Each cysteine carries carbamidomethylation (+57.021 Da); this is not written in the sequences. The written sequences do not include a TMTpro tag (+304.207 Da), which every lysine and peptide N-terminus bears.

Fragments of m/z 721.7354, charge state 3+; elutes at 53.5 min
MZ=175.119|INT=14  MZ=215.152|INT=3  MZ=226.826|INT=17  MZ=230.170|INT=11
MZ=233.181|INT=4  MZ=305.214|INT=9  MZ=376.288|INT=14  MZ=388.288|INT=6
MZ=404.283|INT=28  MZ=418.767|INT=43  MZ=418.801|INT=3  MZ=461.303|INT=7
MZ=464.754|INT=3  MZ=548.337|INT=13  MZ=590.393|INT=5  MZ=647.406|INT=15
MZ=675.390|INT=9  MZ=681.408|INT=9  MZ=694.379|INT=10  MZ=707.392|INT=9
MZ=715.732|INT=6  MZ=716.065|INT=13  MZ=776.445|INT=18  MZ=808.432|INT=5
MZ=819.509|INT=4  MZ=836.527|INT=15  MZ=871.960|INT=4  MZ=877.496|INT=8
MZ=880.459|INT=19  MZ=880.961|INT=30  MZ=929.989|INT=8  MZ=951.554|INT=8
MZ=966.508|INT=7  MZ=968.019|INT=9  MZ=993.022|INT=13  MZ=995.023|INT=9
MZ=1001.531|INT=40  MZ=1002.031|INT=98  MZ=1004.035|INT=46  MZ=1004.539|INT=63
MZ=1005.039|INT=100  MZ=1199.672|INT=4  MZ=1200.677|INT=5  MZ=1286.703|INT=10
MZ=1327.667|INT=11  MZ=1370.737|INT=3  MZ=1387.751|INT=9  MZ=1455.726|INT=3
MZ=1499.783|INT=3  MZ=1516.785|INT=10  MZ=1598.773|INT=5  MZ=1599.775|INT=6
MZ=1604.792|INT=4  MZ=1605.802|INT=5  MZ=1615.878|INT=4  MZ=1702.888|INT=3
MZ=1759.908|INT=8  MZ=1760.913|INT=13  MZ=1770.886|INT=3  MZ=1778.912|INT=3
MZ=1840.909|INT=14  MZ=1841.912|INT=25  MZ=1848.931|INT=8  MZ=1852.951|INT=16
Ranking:
1) VGSVETSTFDTQKR: firm
PTMs: only the fixed ones
Molecular formula: C81[13C]14H157N21[15N]4O31
Precursor mass error: +0.7 ppm
Backbone bonds with an ion: 10 of 13
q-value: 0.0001
Measured neutral mass: 2162.184 Da
Explained peaks:
MZ=175.119|INT=14[y1]  MZ=215.152|INT=3[unassigned]  MZ=226.826|INT=17[unassigned]  MZ=230.170|INT=11[unassigned]
MZ=233.181|INT=4[unassigned]  MZ=305.214|INT=9[cleaved tag]  MZ=376.288|INT=14[a1]  MZ=388.288|INT=6[unassigned]
MZ=404.283|INT=28[b1]  MZ=418.767|INT=43[y4^2+]  MZ=418.801|INT=3[unassigned]  MZ=461.303|INT=7[b2]
MZ=464.754|INT=3[unassigned]  MZ=548.337|INT=13[b3]  MZ=590.393|INT=5[y2-17]  MZ=647.406|INT=15[b4]
MZ=675.390|INT=9[unassigned]  MZ=681.408|INT=9[unassigned]  MZ=694.379|INT=10[y9^2+]  MZ=707.392|INT=9[unassigned]
MZ=715.732|INT=6[parent-18^3+]  MZ=716.065|INT=13[parent-17^3+]  MZ=776.445|INT=18[b5]  MZ=808.432|INT=5[y11^2+]
MZ=819.509|INT=4[unassigned]  MZ=836.527|INT=15[y4]  MZ=871.960|INT=4[unassigned]  MZ=877.496|INT=8[b6]
MZ=880.459|INT=19[y13^2+]  MZ=880.961|INT=30[y13^2+ isotope]  MZ=929.989|INT=8[unassigned]  MZ=951.554|INT=8[y5]
MZ=966.508|INT=7[unassigned]  MZ=968.019|INT=9[unassigned]  MZ=993.022|INT=13[unassigned]  MZ=995.023|INT=9[unassigned]
MZ=1001.531|INT=40[unassigned]  MZ=1002.031|INT=98[unassigned]  MZ=1004.035|INT=46[unassigned]  MZ=1004.539|INT=63[unassigned]
MZ=1005.039|INT=100[unassigned]  MZ=1199.672|INT=4[y7]  MZ=1200.677|INT=5[y7 isotope]  MZ=1286.703|INT=10[y8]
MZ=1327.667|INT=11[b10]  MZ=1370.737|INT=3[unassigned]  MZ=1387.751|INT=9[y9]  MZ=1455.726|INT=3[unassigned]
MZ=1499.783|INT=3[unassigned]  MZ=1516.785|INT=10[y10]  MZ=1598.773|INT=5[unassigned]  MZ=1599.775|INT=6[unassigned]
MZ=1604.792|INT=4[unassigned]  MZ=1605.802|INT=5[unassigned]  MZ=1615.878|INT=4[unassigned]  MZ=1702.888|INT=3[y12]
MZ=1759.908|INT=8[y13]  MZ=1760.913|INT=13[y13 isotope]  MZ=1770.886|INT=3[unassigned]  MZ=1778.912|INT=3[unassigned]
MZ=1840.909|INT=14[unassigned]  MZ=1841.912|INT=25[unassigned]  MZ=1848.931|INT=8[unassigned]  MZ=1852.951|INT=16[unassigned]

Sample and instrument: The protease here was trypsin. What were the spectra measured on? Orbitrap Fusion Lumos.